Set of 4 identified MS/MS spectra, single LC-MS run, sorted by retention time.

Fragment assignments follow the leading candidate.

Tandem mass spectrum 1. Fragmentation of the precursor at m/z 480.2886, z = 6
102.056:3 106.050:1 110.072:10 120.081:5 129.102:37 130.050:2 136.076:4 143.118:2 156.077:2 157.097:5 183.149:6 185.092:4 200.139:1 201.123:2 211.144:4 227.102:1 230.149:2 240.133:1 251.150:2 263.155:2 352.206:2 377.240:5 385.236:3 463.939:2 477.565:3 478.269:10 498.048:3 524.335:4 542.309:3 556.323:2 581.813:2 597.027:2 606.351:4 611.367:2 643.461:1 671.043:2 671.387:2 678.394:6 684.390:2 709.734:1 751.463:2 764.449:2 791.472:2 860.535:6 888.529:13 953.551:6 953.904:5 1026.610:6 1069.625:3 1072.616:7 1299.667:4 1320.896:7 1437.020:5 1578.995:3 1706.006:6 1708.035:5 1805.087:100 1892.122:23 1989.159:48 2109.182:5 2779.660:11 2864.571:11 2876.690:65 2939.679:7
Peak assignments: Imm-E (102.056) | Imm-H (110.072) | int. PS-CO (157.097) | a2 (183.149) | int. PS (185.092) | int. AK (200.139) | b2 (211.144) | int. PE (227.102) | int. LH (251.150) | b5++ (263.155) | y5 (643.461) | b7 (751.463) | a8 (860.535) | b8 (888.529) | b10 (1072.616) | y10 (1320.896) | y12 (1578.995) | y13 (1708.035) | y14 (1805.087) | y15 (1892.122) | y16 (1989.159) | y23 (2779.660) | prec (2876.690)
ID: PLAKDLLHPSPEEEKRKHKKKRLV
Confidence in the match: strong, 90%
Could also be: none
Matched intensity: 65%
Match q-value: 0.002
Residues whose order the peaks leave open: A3-D5, K15-K19, K20-V24

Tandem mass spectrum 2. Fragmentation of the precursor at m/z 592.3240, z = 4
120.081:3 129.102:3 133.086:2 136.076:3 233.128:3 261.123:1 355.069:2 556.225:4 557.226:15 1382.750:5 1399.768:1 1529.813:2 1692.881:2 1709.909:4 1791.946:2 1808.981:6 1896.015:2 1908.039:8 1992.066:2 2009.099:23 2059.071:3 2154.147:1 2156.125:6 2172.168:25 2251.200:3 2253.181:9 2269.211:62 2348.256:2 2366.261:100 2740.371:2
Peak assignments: Imm-F (120.081) | Imm-Y (136.076) | int. PY-CO (233.128) | int. PY (261.123) | y12-NH3 (1382.750) | y12 (1399.768) | y13-NH3 (1529.813) | b14 (1692.881) | y14 (1709.909) | y15-NH3 (1791.946) | y15 (1808.981) | y16 (1908.039) | y17-NH3 (1992.066) | y17 (2009.099) | y18-H2O (2154.147) | y18 (2172.168) | y19-H2O (2251.200) | y19 (2269.211) | prec (2366.261)
ID: PPYTVVYFPVRGRC(cam)AALRML
Confidence in the match: strong, 90%
Could also be: none
Matched intensity: 84%
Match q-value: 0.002
Residues whose order the peaks leave open: Y7-F8, P9-C14, A15-L20

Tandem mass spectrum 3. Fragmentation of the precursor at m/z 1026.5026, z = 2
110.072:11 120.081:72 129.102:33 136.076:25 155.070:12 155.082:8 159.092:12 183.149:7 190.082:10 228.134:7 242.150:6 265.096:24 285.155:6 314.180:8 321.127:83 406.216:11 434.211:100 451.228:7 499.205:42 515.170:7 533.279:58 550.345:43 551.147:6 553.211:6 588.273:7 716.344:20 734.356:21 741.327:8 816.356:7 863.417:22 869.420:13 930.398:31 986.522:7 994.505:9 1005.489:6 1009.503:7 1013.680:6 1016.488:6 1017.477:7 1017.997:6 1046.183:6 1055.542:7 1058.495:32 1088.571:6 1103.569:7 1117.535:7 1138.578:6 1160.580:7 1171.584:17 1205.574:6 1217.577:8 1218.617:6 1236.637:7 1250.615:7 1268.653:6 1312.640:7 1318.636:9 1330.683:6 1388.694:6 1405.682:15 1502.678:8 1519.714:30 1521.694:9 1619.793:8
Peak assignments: Imm-F (120.081) | y3 (190.082) | int. GGL (228.134) | y4-H2O (285.155) | b2 (321.127) | a3 (406.216) | b3 (434.211) | b4 (533.279) | y9 (588.273) | b6-H2O (716.344) | b6 (734.356) | y13 (816.356) | b7-H2O (863.417) | y15 (930.398) | b8 (994.505) | prec-NH3++ (1017.997) | y16 (1058.495) | y17 (1171.584) | b11 (1236.637) | y18 (1318.636) | y19 (1405.682) | y20 (1519.714)
ID: (ac)-MFLVNSFLKGGGGGGGGGGGLGGG
Confidence in the match: strong, 90%
Could also be: none
Matched intensity: 57%
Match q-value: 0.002
Residues whose order the peaks leave open: M1-F2, G16-L21

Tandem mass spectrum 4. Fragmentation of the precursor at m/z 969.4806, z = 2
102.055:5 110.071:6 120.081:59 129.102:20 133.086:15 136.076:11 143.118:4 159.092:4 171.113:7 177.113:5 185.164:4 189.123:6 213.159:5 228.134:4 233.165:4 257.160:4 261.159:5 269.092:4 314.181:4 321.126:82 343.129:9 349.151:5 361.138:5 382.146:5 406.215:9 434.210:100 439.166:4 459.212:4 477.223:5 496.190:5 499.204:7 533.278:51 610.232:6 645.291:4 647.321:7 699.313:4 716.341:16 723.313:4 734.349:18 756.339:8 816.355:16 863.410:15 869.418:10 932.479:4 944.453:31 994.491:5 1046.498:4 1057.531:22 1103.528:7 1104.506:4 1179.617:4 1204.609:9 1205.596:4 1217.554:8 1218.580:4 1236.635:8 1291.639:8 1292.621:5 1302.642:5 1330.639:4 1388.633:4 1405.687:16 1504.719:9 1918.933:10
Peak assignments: Imm-F (120.081) | y2-H2O (171.113) | int. LV-CO (185.164) | y2 (189.123) | int. LV (213.159) | y3-H2O (228.134) | int. FL-CO (233.165) | int. FL (261.159) | b2 (321.126) | int. NSF (349.151) | a3 (406.215) | b3 (434.210) | b4 (533.278) | y10 (645.291) | b5 (647.321) | b6-H2O (716.341) | b6 (734.349) | y13 (816.355) | b7-H2O (863.410) | y14 (944.453) | b8 (994.491) | y15 (1057.531) | b10 (1179.617) | y16 (1204.609) | b11 (1236.635) | y17 (1291.639) | y18-NH3 (1388.633) | y18 (1405.687) | b16-NH3 (1504.719)
ID: (ac)-MFLVNSFLKGGGGGGGGGGGLG
Confidence in the match: very strong, 99%
Could also be: none
Matched intensity: 71%
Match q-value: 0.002
Residues whose order the peaks leave open: M1-F2, L21-G22

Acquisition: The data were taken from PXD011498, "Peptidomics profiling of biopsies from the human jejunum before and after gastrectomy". The sample analysed here came from Homo sapiens. Experimental condition: material: jejunum biopsy tissue; extract: peptides, guanidine HCl homogenate, acetonitrile precipitation, HLB solid phase extraction, reduced and alkylated. No protease step here; the peptides were measured undigested. Acquired on Q Exactive.